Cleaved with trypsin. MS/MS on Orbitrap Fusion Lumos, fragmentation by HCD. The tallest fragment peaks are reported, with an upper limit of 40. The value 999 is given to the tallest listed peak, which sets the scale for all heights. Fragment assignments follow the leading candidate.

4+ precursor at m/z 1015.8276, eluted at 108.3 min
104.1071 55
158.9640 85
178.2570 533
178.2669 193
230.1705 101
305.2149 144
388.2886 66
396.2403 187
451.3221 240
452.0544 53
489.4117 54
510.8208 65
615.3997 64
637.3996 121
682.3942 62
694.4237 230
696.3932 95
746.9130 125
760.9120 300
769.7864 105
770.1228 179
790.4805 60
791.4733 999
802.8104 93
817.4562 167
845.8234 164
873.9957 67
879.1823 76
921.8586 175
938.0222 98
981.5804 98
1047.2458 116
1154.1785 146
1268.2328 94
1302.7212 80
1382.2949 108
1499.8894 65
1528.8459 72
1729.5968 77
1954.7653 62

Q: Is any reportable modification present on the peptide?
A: Yes, this peptide has a TMTpro tag on the N-terminus, a TMTpro tag on K14 and a TMTpro tag on K26.

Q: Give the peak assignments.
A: 451.3221: y1, 637.3996: y2, 694.4237: y3, 791.4733: y4, 396.2403: y4++, 981.5804: b5, 696.3932: b9++, 760.9120: b10++, 817.4562: b11++, 873.9957: b12++, 938.0222: b13++, 1154.1785: b14++, 769.7864: b14+++, 802.8104: b15+++, 1268.2328: b16++, 845.8234: b16+++, 1382.2949: b18++, 921.8586: b18+++, 305.2149: cleaved tag, 770.1228: b14+++ iso1

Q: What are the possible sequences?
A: [+304.2071]-RIPYFPANQEILQK[+304.2071]VEVEYETLPGWK[+304.2071] (prob. 0.99)